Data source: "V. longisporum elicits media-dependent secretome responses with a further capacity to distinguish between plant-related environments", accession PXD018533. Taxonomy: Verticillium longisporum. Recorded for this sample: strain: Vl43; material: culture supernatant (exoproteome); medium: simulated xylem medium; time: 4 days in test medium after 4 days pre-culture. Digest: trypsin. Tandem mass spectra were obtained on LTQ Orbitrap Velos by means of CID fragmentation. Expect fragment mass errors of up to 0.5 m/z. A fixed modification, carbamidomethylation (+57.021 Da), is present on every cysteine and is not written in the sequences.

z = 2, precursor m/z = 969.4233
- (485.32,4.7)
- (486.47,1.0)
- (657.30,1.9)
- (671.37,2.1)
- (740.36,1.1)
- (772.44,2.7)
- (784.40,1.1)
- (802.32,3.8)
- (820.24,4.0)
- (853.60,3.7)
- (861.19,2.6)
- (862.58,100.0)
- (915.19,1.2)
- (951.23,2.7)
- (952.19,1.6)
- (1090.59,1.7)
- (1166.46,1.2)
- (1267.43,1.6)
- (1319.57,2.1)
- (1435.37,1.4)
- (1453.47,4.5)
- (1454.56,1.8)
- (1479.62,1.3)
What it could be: no peptide assigned